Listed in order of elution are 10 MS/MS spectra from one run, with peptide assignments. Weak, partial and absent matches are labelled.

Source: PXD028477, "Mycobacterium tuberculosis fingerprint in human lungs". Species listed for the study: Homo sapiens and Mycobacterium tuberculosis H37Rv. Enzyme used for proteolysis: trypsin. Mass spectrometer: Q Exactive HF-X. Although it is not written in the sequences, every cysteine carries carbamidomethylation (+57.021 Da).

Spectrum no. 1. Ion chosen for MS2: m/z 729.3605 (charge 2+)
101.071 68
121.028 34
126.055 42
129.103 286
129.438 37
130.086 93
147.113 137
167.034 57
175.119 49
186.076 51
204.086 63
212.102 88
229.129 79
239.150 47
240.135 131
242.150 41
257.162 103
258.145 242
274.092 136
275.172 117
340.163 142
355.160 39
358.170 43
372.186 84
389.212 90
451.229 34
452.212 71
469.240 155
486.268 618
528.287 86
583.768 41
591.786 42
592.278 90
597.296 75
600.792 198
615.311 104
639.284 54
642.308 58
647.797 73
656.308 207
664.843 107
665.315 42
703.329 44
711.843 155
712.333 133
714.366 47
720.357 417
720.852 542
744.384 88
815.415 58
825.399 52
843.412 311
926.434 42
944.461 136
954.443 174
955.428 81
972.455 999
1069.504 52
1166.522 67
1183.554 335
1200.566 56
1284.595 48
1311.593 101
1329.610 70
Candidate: EKNRWEEPNQK
Confidence in the match: near certain
Modified residues: none
Elemental formula: C62H96N20O21
Calculated mass: 1456.7059 Da
Precursor mass error: +0.4 ppm
Marked peaks:
| m/z | ion |
|---|---|
| 101.071 | immonium Q |
| 129.103 | y1-H2O |
| 130.086 | y1-NH3 |
| 147.113 | y1 |
| 212.102 | int PN |
| 240.135 | b2-H2O |
| 257.162 | y2-H2O |
| 258.145 | b2 |
| 275.172 | y2 |
| 340.163 | int PNQ |
| 355.160 | b3-NH3 |
| 372.186 | b3 |
| 389.212 | y3 |
| 469.240 | y4-NH3 |
| 486.268 | y4 |
| 528.287 | b4 |
| 583.768 | b9-NH3++ |
| 591.786 | y9-H2O++ |
| 592.278 | b9++ |
| 597.296 | y5-H2O |
| 600.792 | y9++ |
| 615.311 | y5 |
| 647.797 | b10-NH3++ |
| 656.308 | b10++ |
| 664.843 | y10++ |
| 714.366 | b5 |
| 720.357 | p-H2O++ |
| 720.852 | p-NH3++ |
| 815.415 | a6 |
| 825.399 | b6-H2O |
| 843.412 | b6 |
| 944.461 | a7 |
| 954.443 | b7-H2O |
| 955.428 | b7-NH3 |
| 972.455 | b7 |
| 1069.504 | b8 |
| 1166.522 | b9-NH3 |
| 1183.554 | b9 |
| 1200.566 | y9 |

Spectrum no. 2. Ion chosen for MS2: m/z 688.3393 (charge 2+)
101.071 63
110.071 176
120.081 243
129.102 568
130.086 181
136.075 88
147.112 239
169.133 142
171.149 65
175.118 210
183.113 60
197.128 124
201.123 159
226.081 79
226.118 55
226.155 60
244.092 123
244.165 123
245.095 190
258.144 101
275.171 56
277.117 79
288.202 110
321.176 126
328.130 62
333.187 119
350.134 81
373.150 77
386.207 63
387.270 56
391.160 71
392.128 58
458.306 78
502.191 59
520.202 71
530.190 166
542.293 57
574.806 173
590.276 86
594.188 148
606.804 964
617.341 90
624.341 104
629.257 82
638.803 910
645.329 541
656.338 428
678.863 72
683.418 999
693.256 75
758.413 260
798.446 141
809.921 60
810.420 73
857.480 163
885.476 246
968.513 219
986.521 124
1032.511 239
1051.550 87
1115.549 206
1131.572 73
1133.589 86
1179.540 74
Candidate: VPM[Oxidation]M[Oxidation]SDPQAVLR
Confidence in the match: near certain
Modified residues: oxidation on M3 and oxidation on M4
Elemental formula: C57H98N16O19S2
Calculated mass: 1374.6636 Da
Precursor mass error: +0.4 ppm
Marked peaks:
| m/z | ion |
|---|---|
| 101.071 | immonium Q |
| 169.133 | a2 |
| 175.118 | y1 |
| 197.128 | b2 |
| 288.202 | y2 |
| 387.270 | y3 |
| 392.128 | int PM[Oxidation]M[Oxidation] |
| 458.306 | y4 |
| 590.276 | y10++ |
| 594.188 | int PM[Oxidation]M[Oxidation]SD |
| 606.804 | y11-CH4SO++ |
| 629.257 | b6-CH4SO |
| 638.803 | y11++ |
| 656.338 | p-CH4SO++ |
| 683.418 | y6 |
| 693.256 | b6 |
| 798.446 | y7 |
| 885.476 | y8 |
| 968.513 | y9-CH4SO |
| 1032.511 | y9 |
| 1115.549 | y10-CH4SO |
| 1179.540 | y10 |

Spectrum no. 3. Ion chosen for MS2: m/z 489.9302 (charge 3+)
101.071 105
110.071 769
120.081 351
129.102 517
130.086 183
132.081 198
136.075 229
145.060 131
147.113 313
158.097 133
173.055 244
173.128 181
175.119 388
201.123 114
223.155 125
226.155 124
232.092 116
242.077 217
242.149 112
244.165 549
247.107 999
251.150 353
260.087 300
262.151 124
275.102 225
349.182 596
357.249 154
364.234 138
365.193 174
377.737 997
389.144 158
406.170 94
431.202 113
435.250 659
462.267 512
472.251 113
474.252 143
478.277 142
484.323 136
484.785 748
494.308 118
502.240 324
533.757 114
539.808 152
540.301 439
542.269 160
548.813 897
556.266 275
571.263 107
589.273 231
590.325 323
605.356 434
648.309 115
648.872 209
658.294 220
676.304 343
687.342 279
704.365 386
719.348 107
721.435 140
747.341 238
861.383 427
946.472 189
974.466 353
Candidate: NPNQPFYILHPK
Confidence in the match: very likely
Modified residues: none
Elemental formula: C70H102N18O17
Calculated mass: 1466.7670 Da
Precursor mass error: +1.2 ppm
Marked peaks:
| m/z | ion |
|---|---|
| 101.071 | immonium Q |
| 110.071 | immonium H |
| 120.081 | immonium F |
| 129.102 | y1-H2O |
| 130.086 | y1-NH3 |
| 136.075 | immonium Y |
| 147.113 | y1 |
| 226.155 | y2-H2O |
| 244.165 | y2 |
| 494.308 | y4 |
| 861.383 | b7 |
| 946.472 | a8 |
| 974.466 | b8 |

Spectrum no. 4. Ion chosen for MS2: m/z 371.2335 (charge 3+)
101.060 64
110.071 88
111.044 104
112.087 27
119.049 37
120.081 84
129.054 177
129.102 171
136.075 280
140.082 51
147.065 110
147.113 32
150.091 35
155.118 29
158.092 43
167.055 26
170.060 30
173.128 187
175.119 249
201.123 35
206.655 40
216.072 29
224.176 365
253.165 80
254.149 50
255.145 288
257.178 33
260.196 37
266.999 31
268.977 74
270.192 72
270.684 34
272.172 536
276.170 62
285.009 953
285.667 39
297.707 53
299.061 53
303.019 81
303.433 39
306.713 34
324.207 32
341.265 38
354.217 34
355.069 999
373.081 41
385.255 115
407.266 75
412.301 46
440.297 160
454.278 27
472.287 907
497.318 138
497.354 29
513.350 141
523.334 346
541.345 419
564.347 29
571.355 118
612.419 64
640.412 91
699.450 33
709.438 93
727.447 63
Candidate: KQKSVSIPPK
Confidence in the match: likely
Marked peaks:
| m/z | ion |
|---|---|
| 120.081 | b2-H2O++ |
| 129.102 | y1-H2O |
| 147.113 | y1 |
| 385.255 | b3 |
| 454.278 | b4-H2O |
| 472.287 | b4 |
| 523.334 | y5-H2O |
| 541.345 | y5 |
| 571.355 | b5 |
| 640.412 | y6 |
| 709.438 | y7-H2O |
| 727.447 | y7 |

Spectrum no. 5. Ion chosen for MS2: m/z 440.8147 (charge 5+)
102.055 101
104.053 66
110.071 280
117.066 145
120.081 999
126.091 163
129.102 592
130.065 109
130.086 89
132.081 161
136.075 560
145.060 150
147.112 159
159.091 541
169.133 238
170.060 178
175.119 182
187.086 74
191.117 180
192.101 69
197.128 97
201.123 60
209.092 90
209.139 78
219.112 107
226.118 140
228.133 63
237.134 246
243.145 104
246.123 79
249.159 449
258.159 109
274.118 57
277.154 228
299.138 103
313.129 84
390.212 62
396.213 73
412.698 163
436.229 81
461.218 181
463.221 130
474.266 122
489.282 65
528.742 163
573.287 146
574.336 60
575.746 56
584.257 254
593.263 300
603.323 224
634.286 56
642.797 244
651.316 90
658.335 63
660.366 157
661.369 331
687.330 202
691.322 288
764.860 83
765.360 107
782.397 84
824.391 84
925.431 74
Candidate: GSWVNKFPVEMTHNHNFR
Confidence in the match: near certain
Modified residues: none
Elemental formula: C99H142N30O26S
Calculated mass: 2199.0432 Da
Precursor mass error: -2.8 ppm
Marked peaks:
| m/z | ion |
|---|---|
| 102.055 | immonium E |
| 104.053 | immonium M |
| 110.071 | immonium H |
| 117.066 | a2 |
| 120.081 | immonium F |
| 145.060 | b2 |
| 159.091 | immonium W |
| 169.133 | int PV-CO |
| 175.119 | y1 |
| 197.128 | int PV |
| 243.145 | int NK |
| 246.123 | int SW-CO |
| 274.118 | int SW |
| 313.129 | b3-H2O |
| 390.212 | int NKF |
| 412.698 | y6++ |
| 436.229 | y3 |
| 461.218 | y11+++ |
| 463.221 | y7++ |
| 489.282 | int VNKF |
| 528.742 | y8++ |
| 573.287 | y4 |
| 584.257 | y9-H2O++ |
| 593.263 | y9++ |
| 634.286 | y10-NH3++ |
| 642.797 | y10++ |
| 687.330 | y5 |
| 691.322 | y11++ |
| 764.860 | y12++ |
| 765.360 | y12++ iso1 |
| 824.391 | y6 |
| 925.431 | y7 |

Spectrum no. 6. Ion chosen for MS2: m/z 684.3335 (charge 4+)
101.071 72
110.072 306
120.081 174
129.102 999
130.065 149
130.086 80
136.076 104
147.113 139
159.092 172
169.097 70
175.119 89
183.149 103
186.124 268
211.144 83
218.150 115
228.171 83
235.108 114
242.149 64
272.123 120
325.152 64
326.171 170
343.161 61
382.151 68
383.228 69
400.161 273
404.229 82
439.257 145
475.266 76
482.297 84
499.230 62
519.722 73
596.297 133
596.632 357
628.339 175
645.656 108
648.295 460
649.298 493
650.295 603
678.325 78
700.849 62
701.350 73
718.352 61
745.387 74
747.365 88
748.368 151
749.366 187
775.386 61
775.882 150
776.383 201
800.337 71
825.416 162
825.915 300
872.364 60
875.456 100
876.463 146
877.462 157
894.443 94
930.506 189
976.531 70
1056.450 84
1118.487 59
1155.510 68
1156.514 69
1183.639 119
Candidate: GDVAFVKDQTVIQNTDGNNNEAWAK
Confidence in the match: very likely
Modified residues: none
Elemental formula: C117H180N34O42
Calculated mass: 2733.2994 Da
Precursor mass error: +2.0 ppm
Marked peaks:
| m/z | ion |
|---|---|
| 101.071 | immonium Q |
| 120.081 | immonium F |
| 129.102 | y1-H2O |
| 130.086 | y1-NH3 |
| 147.113 | y1 |
| 159.092 | immonium W |
| 218.150 | y2 |
| 272.123 | b3 |
| 325.152 | b4-H2O |
| 343.161 | b4 |
| 404.229 | y3 |
| 475.266 | y4 |
| 628.339 | b12-H2O++ |
| 718.352 | y6 |
| 1118.487 | y10 |
Further peaks fit a co-eluting peptide: DFHVDEQTTVKVPMMNR, 3+, precursor 682.99. Ions: y1 175.119, b3 400.161, b4 499.230, y5 648.295, y6 747.365, y7 875.456

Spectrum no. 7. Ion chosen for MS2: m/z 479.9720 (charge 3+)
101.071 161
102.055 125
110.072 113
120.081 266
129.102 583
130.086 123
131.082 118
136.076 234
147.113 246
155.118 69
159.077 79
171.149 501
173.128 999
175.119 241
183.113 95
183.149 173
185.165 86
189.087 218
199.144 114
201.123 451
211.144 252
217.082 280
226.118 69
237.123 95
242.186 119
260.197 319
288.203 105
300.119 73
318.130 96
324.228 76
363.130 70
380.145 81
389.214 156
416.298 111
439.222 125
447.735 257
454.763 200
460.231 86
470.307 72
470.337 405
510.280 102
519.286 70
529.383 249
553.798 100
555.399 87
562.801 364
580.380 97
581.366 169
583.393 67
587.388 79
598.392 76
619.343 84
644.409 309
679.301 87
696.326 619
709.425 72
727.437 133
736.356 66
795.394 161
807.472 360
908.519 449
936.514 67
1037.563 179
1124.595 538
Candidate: IKVIEGSLQPIIK
Confidence in the match: very likely
Modified residues: none
Elemental formula: C67H120N16O18
Calculated mass: 1436.8967 Da
Precursor mass error: -1.7 ppm
Marked peaks:
| m/z | ion |
|---|---|
| 101.071 | immonium Q |
| 102.055 | immonium E |
| 129.102 | y1-H2O |
| 130.086 | y1-NH3 |
| 147.113 | y1 |
| 242.186 | b2 |
| 260.197 | y2 |
| 324.228 | b3-NH3 |
| 470.337 | y4 |
| 581.366 | y5-NH3 |
| 598.392 | y5 |
| 709.425 | b7-H2O |
| 727.437 | b7 |

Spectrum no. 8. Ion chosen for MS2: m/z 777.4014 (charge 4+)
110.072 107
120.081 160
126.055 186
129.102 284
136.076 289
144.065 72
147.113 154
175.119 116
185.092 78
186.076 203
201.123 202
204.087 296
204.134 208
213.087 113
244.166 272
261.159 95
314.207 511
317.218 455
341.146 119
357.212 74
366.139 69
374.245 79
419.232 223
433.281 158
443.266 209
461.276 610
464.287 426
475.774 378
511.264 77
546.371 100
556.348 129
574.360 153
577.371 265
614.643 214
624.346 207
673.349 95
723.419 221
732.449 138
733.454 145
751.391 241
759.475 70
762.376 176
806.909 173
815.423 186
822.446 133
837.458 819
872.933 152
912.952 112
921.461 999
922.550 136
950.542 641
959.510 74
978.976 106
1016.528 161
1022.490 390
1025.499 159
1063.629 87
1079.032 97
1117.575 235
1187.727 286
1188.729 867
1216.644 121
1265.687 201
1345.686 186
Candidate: RPQELVNLLSDPDQGVEVTGHFETAKAR
Confidence in the match: near certain
Modified residues: none
Elemental formula: C134H216N40O45
Calculated mass: 3105.5843 Da
Precursor mass error: -2.5 ppm
Marked peaks:
| m/z | ion |
|---|---|
| 110.072 | immonium H |
| 120.081 | immonium F |
| 175.119 | y1 |
| 185.092 | int DP-CO |
| 201.123 | int LS |
| 213.087 | int DP |
| 314.207 | int LLS |
| 341.146 | int PDQ |
| 419.232 | b7++ |
| 475.774 | b8++ |
| 511.264 | b4 |
| 614.643 | y17+++ |
| 624.346 | b5 |
| 673.349 | y12++ |
| 723.419 | b6 |
| 751.391 | y14++ |
| 806.909 | y15-NH3++ |
| 815.423 | y15++ |
| 822.446 | y7 |
| 837.458 | b7 |
| 872.933 | y16++ |
| 912.952 | y17-NH3++ |
| 921.461 | y17++ |
| 922.550 | a8 |
| 950.542 | b8 |
| 959.510 | y8 |
| 978.976 | y18++ |
| 1016.528 | y9 |
| 1022.490 | y19++ |
| 1063.629 | b9 |
| 1079.032 | y20++ |
| 1117.575 | y10 |
| 1216.644 | y11 |
| 1265.687 | b11 |
| 1345.686 | y12 |

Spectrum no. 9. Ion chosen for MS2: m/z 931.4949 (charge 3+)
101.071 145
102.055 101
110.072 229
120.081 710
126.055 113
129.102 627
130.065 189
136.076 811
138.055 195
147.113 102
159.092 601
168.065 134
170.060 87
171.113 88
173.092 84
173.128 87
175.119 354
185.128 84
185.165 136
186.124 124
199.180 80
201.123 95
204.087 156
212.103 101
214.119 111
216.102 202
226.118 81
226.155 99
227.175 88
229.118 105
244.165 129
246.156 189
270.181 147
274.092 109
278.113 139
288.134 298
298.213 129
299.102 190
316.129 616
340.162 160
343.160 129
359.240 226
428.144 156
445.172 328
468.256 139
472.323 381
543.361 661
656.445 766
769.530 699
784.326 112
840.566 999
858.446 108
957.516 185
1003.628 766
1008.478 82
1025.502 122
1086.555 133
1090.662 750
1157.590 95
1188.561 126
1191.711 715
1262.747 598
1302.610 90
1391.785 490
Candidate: WEEPNQKLYNVEATSYALLALLAR
Confidence in the match: near certain
Modified residues: none
Elemental formula: C128H198N32O38
Calculated mass: 2791.4545 Da
Precursor mass error: +3.0 ppm
Marked peaks:
| m/z | ion |
|---|---|
| 101.071 | immonium Q |
| 102.055 | immonium E |
| 136.076 | immonium Y |
| 159.092 | immonium W |
| 173.092 | int AT |
| 175.119 | y1 |
| 185.128 | int AL |
| 186.124 | int NV-CO |
| 199.180 | int LL-CO |
| 201.123 | int VE-CO |
| 212.103 | int PN |
| 214.119 | int NV |
| 227.175 | int LL |
| 229.118 | int VE |
| 246.156 | y2 |
| 278.113 | int YN |
| 288.134 | a2 |
| 298.213 | int ALL |
| 316.129 | b2 |
| 340.162 | int PNQ |
| 343.160 | int NVE |
| 359.240 | y3 |
| 445.172 | b3 |
| 468.256 | int PNQK |
| 472.323 | y4 |
| 543.361 | y5 |
| 656.445 | y6 |
| 769.530 | y7 |
| 784.326 | b6 |
| 840.566 | y8 |
| 1003.628 | y9 |
| 1008.478 | b8-NH3 |
| 1025.502 | b8 |
| 1090.662 | y10 |
| 1188.561 | b9 |
| 1191.711 | y11 |
| 1262.747 | y12 |
| 1302.610 | b10 |
| 1391.785 | y13 |

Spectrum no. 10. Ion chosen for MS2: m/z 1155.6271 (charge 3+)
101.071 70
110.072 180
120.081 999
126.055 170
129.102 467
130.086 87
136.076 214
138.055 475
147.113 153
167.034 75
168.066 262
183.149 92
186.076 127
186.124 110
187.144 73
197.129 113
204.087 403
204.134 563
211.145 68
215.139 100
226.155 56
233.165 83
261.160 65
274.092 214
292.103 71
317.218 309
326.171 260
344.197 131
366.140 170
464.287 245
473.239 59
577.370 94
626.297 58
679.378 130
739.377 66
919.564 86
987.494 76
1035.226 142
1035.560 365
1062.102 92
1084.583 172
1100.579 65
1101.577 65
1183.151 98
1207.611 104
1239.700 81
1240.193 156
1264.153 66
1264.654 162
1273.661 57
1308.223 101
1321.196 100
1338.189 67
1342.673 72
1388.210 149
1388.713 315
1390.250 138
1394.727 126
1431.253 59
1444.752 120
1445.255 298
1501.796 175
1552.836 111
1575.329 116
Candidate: LTFPLDYHLNQPFIFVLRDTDTGALLFIGK
Confidence in the match: very likely
Modified residues: none
Elemental formula: C166H250N38O43
Calculated mass: 3463.8544 Da
Precursor mass error: +1.5 ppm
Marked peaks:
| m/z | ion |
|---|---|
| 101.071 | immonium Q |
| 110.072 | immonium H |
| 120.081 | immonium F |
| 129.102 | y1-H2O |
| 130.086 | y1-NH3 |
| 136.076 | immonium Y |
| 147.113 | y1 |
| 183.149 | int PL-CO |
| 186.124 | y2-H2O |
| 187.144 | a2 |
| 197.129 | b2-H2O |
| 204.134 | y2 |
| 211.145 | int PL |
| 215.139 | b2 |
| 233.165 | int FI-CO |
| 261.160 | int FI |
| 317.218 | y3 |
| 326.171 | int PLD |
| 344.197 | b3-H2O |
| 464.287 | y4 |
| 473.239 | int FPLD |
| 577.370 | y5 |
| 626.297 | int PLDYH |
| 739.377 | int PLDYHL |
| 919.564 | y9 |
| 987.494 | b8 |
| 1035.226 | y27+++ |
| 1035.560 | y27+++ iso1 |
| 1062.102 | y19++ |
| 1100.579 | b9 |
| 1101.577 | b9 iso1 |
| 1183.151 | y21++ |
| 1239.700 | y22++ |
| 1240.193 | y22++ iso1 |
| 1264.654 | b21-H2O++ |
| 1273.661 | b21++ |
| 1308.223 | y23++ |
| 1342.673 | b11 |
| 1388.210 | b24++ |
| 1388.713 | b24++ iso1 |
| 1444.752 | b25++ |
| 1445.255 | b25++ iso1 |